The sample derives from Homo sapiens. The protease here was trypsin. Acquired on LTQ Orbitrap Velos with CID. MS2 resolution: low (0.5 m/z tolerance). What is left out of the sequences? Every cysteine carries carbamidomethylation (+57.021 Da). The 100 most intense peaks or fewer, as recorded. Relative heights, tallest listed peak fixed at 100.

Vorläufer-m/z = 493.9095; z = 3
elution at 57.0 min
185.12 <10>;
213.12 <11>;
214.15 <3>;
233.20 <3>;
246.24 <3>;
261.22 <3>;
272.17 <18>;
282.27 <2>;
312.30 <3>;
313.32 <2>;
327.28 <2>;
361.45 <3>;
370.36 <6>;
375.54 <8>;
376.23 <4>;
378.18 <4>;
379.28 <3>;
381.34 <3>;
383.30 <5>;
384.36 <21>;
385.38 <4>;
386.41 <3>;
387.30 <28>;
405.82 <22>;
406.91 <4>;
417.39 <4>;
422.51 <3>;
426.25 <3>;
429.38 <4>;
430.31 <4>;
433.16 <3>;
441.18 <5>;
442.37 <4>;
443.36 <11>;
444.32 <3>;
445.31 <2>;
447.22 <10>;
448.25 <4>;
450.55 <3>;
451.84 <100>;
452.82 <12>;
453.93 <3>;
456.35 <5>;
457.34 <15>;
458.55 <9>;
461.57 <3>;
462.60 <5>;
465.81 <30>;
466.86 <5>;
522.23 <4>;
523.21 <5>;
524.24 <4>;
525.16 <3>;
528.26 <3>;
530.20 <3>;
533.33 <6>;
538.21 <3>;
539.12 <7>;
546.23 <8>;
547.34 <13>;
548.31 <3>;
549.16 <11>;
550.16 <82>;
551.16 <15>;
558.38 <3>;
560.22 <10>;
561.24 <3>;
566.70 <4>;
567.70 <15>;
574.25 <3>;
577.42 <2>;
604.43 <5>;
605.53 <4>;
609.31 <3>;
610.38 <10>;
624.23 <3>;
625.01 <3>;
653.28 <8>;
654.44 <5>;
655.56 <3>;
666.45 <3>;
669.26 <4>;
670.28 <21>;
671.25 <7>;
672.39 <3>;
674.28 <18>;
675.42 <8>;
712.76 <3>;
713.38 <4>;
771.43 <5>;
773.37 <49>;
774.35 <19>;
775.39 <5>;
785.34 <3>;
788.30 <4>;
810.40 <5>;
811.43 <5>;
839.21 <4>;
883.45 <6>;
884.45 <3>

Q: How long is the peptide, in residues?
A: 11 residues in total.

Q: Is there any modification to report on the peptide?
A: Yes, the peptide has a heavy SILAC label on R3 and a heavy SILAC label on R11.

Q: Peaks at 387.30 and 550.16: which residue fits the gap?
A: The step is 162.86; tyrosine (Y) has residue mass 163.06 and matches it.

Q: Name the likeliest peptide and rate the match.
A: FLR[Label:13C(6)15N(4)]ENPYYDSR[Label:13C(6)15N(4)]
Certainty: 99%

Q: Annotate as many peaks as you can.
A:
mz,ion
185.12,y1
261.22,b2
272.17,y2
375.54,b6-18^2 or b6-17^2
384.36,b6^2
387.30,y3
405.82,y6^2
465.81,b7^2
547.34,b8^2
550.16,y4
551.16,y4+i
610.38,y9^2
670.28,b5
671.25,b5+i
713.38,y5
810.40,y6

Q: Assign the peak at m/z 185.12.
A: The peak at m/z 185.12 comes from y1, that is, the last residue (R), charge 1+.